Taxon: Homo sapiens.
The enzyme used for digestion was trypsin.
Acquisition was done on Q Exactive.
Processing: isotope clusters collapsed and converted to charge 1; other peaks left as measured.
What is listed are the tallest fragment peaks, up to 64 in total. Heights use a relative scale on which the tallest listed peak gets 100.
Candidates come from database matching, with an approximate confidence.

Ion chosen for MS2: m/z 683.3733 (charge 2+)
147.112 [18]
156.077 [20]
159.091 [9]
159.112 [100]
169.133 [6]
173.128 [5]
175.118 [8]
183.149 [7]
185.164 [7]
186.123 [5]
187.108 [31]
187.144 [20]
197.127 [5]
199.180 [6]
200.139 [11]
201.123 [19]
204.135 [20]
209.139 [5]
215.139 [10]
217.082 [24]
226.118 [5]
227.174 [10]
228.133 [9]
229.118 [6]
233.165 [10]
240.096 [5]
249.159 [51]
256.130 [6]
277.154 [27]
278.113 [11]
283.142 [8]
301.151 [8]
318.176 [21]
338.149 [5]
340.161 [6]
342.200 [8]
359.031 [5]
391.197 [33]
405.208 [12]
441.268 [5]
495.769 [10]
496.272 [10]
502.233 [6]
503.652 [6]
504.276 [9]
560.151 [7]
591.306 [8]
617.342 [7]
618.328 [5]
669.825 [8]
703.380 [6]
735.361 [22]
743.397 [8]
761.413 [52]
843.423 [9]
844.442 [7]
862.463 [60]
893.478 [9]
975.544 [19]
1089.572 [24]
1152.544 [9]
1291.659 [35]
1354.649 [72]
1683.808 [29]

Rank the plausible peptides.
LYNLTGLSVSNGK
Estimated probability: 0.99
Close rivals: none found

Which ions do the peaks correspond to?
147.112 is y1 | 173.128 is internal LS-CO | 186.123 is y2-H2O | 187.108 is y2-NH3 | 187.144 is internal LT-CO | 197.127 is internal LT-H2O | 200.139 is internal NL-CO | 201.123 is internal LS | 204.135 is y2 | 215.139 is internal LT | 228.133 is internal NL | 249.159 is a2 | 277.154 is b2 | 278.113 is internal YN | 301.151 is y3-NH3 | 318.176 is y3 | 391.197 is b3 | 405.208 is y4 | 504.276 is b4 | 591.306 is y6 | 743.397 is y8-H2O | 761.413 is y8 | 862.463 is b8 | 975.544 is y10

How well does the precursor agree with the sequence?
Compared with the calculated m/z (683.3723), the error amounts to +1.5 ppm.

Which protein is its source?
Unconventional myosin-Id (MYO1D, O94832), residues 901 to 913.

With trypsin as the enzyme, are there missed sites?
No.